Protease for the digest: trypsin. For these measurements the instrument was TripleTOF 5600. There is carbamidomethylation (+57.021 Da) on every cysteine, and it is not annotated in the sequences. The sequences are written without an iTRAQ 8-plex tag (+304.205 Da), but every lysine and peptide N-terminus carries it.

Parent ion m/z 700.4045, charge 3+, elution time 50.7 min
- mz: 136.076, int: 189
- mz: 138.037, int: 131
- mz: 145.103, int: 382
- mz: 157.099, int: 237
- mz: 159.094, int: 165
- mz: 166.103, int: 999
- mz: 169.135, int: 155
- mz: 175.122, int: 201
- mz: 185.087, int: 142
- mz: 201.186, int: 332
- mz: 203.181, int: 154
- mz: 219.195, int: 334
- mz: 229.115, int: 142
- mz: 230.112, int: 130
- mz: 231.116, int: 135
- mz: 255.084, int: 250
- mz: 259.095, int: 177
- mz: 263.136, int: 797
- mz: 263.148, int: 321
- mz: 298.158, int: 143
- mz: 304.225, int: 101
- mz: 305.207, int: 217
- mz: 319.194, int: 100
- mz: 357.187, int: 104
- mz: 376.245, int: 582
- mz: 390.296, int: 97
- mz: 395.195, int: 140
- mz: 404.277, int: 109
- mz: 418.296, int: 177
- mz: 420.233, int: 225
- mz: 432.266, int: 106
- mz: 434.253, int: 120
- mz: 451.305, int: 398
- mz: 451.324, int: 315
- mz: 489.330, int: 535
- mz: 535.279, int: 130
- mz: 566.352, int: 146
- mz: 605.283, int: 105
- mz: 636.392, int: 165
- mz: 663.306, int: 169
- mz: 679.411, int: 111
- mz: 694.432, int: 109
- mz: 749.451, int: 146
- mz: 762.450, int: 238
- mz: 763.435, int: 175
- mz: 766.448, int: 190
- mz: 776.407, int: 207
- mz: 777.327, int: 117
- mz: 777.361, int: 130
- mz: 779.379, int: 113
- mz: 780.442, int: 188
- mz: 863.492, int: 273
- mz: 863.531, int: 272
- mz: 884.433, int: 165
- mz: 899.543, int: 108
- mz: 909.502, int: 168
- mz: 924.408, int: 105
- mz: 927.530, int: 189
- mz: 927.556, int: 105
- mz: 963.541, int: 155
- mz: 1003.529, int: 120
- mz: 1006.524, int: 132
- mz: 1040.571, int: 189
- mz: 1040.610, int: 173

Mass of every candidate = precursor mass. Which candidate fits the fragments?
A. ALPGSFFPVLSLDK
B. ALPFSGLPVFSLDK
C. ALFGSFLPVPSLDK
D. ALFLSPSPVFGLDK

Answer: C
Matches (b and y ions) = 5 for A, 5 for B, 10 for C and 5 for D.

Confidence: high
Labelled peaks: 451.324 y1; 566.352 y2; 766.448 y4; 432.266 y5++; 376.245 b1; 489.330 b2; 636.392 b3; 780.442 b5; 927.530 b6; 1040.610 b7; 762.450 b5-H2O; 909.502 b6-H2O